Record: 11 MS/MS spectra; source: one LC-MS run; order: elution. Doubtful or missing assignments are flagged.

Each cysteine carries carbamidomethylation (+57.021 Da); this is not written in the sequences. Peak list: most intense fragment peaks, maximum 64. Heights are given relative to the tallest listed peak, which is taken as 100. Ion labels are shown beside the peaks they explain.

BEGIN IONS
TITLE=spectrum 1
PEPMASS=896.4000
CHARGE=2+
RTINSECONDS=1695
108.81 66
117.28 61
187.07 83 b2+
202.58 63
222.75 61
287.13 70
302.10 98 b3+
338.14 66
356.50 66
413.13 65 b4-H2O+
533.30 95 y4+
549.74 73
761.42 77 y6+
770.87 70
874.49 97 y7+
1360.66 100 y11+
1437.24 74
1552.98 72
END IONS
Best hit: GEDEEENNLEVRETK picked at isotope +1 85%; GEDEEENN[+0.9840]LEVRETK 5%
A deamidated peptide is hard to tell from a heavier isotope of the unmodified one.
PTMs: none; Calculated monoisotopic mass: 1789.7966 Da; Matched intensity: 45%; Precursor neutral mass: 1790.785 Da (M+1 peak); Order not shown by the fragments: G1-E2, E5-N8, E10-V11, R12-K15

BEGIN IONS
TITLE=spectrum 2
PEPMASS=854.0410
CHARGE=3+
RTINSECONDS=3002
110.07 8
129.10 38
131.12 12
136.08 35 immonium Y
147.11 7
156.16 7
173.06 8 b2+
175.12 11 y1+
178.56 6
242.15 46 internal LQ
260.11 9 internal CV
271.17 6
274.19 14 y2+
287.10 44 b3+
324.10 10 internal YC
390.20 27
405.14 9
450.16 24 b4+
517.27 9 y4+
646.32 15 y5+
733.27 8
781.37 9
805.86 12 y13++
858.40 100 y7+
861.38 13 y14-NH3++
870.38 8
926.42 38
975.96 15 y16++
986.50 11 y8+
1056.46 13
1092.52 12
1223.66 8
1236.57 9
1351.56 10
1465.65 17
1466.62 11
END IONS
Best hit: N[+0.9840]GNYCVLQMDQSYKPDENEVR 95%
PTMs: deamidation on N1; Calculated monoisotopic mass: 2559.1006 Da; Precursor mass error: +0.2 ppm; Matched intensity: 59%; Precursor neutral mass: 2559.101 Da; Order not shown by the fragments: N1-G2, V6-Q8, M9-Y13, P15-D16, N18-E19

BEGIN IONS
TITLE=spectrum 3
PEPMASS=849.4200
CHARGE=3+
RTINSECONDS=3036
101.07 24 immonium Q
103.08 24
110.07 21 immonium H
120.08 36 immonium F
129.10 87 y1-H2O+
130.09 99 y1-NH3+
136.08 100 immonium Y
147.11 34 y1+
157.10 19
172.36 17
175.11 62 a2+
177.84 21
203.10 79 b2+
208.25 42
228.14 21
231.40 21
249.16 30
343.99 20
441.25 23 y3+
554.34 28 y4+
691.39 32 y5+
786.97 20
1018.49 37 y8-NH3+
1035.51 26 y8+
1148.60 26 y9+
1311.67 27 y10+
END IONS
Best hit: TTSAEKNTCQLYIQTDHLFFK picked at isotope +1 80%; TTSAEKN[+0.9840]TCQLYIQTDHLFFK 5%
A deamidated peptide is hard to tell from a heavier isotope of the unmodified one.
Precursor neutral mass: 2545.238 Da (M+1 peak)

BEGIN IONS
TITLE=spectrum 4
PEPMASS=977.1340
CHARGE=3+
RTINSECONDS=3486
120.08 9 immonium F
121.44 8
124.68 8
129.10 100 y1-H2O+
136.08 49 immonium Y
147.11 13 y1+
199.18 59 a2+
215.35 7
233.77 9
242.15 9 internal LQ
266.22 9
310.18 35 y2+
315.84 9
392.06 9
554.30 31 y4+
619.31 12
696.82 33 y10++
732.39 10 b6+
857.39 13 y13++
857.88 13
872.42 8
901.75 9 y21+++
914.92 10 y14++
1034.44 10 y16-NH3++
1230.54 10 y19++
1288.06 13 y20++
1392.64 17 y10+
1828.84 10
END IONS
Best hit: LIKDDFLQQN[+0.9840]GYTPYDRFCPFYK 85%; another sequence or form 15%
PTMs: deamidation on N10; Calculated monoisotopic mass: 2928.3793 Da; Precursor mass error: +0.3 ppm; Matched intensity: 80%; Precursor neutral mass: 2928.380 Da; Order not shown by the fragments: D5-F6, L7-Q9, G11-T13, P14-C19, P20-F21

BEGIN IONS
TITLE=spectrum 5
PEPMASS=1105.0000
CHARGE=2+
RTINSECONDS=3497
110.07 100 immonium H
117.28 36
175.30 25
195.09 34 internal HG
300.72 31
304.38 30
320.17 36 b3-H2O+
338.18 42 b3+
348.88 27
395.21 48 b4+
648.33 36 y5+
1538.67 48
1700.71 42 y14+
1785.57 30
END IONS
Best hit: SLHGLYGDNVEEMDWMVGR picked at isotope +1 60%; another sequence or form 40%
Precursor neutral mass: 2207.985 Da (M+1 peak)

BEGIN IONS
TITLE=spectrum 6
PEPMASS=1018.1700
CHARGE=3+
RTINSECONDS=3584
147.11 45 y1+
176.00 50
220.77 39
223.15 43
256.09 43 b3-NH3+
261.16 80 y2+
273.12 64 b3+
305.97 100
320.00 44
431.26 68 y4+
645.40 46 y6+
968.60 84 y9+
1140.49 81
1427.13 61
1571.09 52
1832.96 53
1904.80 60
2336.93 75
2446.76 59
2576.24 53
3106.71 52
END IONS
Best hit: GTNLFCYRQPEDADTGEEPLLTIAVNK picked at isotope +1 60%; another sequence or form 40%
Precursor neutral mass: 3051.488 Da (M+1 peak)

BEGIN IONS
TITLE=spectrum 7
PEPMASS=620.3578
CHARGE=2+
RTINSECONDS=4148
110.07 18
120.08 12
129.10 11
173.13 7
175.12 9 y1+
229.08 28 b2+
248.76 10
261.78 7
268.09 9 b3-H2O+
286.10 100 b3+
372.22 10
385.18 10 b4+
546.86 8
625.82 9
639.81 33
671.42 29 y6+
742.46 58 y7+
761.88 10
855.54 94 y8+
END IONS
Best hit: [+42.0106]-DAGVIAGLNVLR 80%; another sequence or form 20%
Precursor neutral mass: 1238.701 Da

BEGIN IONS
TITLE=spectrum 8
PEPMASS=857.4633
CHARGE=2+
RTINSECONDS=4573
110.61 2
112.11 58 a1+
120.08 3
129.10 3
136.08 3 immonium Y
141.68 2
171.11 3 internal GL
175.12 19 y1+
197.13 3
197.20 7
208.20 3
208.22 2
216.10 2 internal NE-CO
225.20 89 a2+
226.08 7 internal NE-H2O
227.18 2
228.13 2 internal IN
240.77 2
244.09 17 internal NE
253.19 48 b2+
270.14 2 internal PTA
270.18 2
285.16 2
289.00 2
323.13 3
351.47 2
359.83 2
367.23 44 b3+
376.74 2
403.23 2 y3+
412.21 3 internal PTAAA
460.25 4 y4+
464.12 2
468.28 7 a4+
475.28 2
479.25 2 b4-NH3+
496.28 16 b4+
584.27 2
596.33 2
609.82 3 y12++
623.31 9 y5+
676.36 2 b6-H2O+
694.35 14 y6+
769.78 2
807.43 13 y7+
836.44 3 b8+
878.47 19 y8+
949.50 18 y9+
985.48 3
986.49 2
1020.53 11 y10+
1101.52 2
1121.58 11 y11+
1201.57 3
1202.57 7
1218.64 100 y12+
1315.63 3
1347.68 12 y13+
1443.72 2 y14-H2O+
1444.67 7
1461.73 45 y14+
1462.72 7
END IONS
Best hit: [+26.0157]-IINEPTAAAIAYGLDR 60%; another sequence or form 40%
Precursor neutral mass: 1712.912 Da

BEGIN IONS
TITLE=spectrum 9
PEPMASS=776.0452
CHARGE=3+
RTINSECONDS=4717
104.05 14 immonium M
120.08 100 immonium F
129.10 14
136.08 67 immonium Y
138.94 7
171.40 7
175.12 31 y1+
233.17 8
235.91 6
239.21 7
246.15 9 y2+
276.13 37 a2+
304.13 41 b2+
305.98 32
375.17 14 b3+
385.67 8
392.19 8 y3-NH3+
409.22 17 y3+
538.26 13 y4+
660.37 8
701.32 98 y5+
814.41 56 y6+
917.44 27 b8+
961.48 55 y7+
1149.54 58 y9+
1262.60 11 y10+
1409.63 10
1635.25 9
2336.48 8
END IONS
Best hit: [+26.0157]-NYAEAKDVFLGMFLYEYAR 90%
PTMs: an acetaldehyde adduct on the N-terminus; Calculated monoisotopic mass: 2325.1140 Da; Precursor mass error: -0.1 ppm; Matched intensity: 84%; Precursor neutral mass: 2325.114 Da; Order not shown by the fragments: N1-Y2, E4-V8, G11-M12

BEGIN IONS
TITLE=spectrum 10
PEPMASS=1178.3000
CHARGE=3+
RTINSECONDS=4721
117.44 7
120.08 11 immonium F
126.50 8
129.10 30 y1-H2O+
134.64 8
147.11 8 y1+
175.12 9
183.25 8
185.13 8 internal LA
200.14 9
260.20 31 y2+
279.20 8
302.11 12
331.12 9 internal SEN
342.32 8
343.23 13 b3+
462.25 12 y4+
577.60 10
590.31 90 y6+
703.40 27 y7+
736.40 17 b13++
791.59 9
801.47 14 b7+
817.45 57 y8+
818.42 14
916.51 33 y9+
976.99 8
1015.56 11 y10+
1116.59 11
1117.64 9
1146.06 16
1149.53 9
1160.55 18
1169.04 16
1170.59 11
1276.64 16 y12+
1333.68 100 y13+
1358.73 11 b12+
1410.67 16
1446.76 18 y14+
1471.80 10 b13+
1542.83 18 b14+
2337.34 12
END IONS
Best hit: KLTPFTISENLNLALNSASAIGCTVVNIGASDLK picked at isotope +1 80%; KLTPFTISENLNLALN[+0.9840]SASAIGCTVVNIGASDLK 5%
A deamidated peptide is hard to tell from a heavier isotope of the unmodified one.
Precursor neutral mass: 3531.878 Da (M+1 peak)

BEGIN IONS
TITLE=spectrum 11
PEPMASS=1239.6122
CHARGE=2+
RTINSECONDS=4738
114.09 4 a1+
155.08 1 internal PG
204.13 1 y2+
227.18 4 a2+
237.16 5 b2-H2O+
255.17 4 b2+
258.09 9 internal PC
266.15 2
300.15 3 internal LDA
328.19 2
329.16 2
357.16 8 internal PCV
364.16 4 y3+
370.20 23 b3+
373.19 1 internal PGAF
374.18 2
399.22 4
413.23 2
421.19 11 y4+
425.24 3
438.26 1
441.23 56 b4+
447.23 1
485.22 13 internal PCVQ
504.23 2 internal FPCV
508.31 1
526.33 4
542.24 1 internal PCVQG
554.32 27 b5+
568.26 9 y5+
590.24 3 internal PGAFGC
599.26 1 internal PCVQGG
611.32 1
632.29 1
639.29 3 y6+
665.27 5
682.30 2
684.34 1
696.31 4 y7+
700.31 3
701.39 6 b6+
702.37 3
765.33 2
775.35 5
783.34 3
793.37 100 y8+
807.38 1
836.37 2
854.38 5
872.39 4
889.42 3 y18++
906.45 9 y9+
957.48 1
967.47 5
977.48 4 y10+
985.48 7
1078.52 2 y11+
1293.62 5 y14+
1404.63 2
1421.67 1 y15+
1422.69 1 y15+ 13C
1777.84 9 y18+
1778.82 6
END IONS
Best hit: [+42.0106]-VLDALFPCVQGGTTAIPGAFGCGK 90%
PTMs: acetylation on the N-terminus; Calculated monoisotopic mass: 2477.2083 Da; Precursor mass error: +0.6 ppm; Matched intensity: 80%; Precursor neutral mass: 2477.210 Da; Order not shown by the fragments: V1-L2, P7-V9, G11-T13, G23-K24

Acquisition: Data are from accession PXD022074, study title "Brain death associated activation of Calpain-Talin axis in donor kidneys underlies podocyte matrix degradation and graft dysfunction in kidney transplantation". The sample material stems from Homo sapiens. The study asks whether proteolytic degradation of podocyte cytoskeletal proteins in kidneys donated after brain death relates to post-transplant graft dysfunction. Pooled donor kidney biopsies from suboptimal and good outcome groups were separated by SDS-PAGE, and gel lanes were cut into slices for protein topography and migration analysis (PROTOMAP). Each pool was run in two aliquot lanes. Digestion of the proteins employed trypsin. Analysis was carried out on Q Exactive HF.